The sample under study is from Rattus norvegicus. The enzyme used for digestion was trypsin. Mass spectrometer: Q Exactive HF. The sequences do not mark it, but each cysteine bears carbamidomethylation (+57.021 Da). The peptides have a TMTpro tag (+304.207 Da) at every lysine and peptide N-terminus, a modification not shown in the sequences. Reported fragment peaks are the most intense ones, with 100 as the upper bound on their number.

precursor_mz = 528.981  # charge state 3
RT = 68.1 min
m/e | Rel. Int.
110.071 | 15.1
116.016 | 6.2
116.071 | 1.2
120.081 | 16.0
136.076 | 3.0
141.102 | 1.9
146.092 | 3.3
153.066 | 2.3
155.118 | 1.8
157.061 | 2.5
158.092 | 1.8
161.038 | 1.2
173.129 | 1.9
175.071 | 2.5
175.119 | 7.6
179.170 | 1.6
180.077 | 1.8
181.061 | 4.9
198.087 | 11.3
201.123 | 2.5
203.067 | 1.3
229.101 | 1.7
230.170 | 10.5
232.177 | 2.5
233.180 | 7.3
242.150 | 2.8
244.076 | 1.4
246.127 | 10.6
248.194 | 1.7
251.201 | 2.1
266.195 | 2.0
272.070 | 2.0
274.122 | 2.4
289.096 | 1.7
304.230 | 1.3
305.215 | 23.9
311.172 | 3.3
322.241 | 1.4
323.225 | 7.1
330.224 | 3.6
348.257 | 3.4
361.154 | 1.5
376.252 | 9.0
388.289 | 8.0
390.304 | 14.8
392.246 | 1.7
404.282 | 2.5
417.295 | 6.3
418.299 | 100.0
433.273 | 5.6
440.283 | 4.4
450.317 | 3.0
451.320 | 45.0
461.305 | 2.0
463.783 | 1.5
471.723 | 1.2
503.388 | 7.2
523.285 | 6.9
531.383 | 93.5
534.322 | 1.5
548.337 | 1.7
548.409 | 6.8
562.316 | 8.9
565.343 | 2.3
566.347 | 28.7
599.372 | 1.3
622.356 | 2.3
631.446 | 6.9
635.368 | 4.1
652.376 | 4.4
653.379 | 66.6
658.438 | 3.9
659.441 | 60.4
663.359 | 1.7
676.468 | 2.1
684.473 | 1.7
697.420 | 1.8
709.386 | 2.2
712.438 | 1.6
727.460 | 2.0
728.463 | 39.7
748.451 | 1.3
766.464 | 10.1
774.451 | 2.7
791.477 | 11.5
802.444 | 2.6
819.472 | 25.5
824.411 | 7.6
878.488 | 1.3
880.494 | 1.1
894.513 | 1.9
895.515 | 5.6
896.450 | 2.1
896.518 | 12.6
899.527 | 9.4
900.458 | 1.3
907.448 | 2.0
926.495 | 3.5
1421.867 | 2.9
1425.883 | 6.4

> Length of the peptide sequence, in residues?
It contains 8 residues.

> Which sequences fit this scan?
LIQCLSDK 99%

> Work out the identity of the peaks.
173.129,internal LS-CO
175.071,internal SD-CO
201.123,internal LS
203.067,internal SD
242.150,internal IQ
246.127,internal CL-CO
274.122,internal CL
289.096,internal QC
305.215,cleaved tag
361.154,internal CLS
390.304,a1
418.299,b1
451.320,y1
503.388,a2
531.383,b2
548.337,y2-H2O
566.347,y2
631.446,a3
635.368,y3-H2O
653.379,y3
659.441,b3
748.451,y4-H2O
766.464,y4
791.477,a4
802.444,b4-NH3
819.472,b4
926.495,y5